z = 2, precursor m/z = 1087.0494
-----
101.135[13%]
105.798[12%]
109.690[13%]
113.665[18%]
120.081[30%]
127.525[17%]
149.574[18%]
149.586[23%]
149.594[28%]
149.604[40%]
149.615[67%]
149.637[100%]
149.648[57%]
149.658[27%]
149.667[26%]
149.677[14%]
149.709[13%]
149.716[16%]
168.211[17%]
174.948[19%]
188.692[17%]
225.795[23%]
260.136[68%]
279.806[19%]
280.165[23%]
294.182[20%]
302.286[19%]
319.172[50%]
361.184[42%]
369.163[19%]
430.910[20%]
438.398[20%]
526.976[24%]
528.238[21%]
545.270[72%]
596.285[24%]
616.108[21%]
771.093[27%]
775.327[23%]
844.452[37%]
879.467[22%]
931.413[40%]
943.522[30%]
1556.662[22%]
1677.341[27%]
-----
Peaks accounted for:
260.14	b1
319.17	y3
361.18	b2
528.24	y5-NH3
545.27	y5
844.45	y8
931.41	b7
943.52	y9
Possible sequences: {"[+144.1021]-DTPTQEDWLVSVLPEGSR": 0.90}
Chemical formula: C92[13C]3H149N24[15N]O33 | Theoretical neutral mass: 2172.0821 Da | Mass error: +1.0 ppm | Explained intensity: 28% | Backbone bonds with an ion: 7 of 17 | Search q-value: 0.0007 | From protein: Xaa-Pro aminopeptidase 1 (Xpnpep1, Q6P1B1) | Organism: Mus musculus | Neutral mass: 2172.084 Da

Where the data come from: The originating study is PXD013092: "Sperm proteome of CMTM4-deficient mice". The sample under study is from Mus musculus. The sample: material: sperm; itraq mix: Cmtm4 knockout and wild type. For digestion, trypsin was used. Instrument = Q Exactive.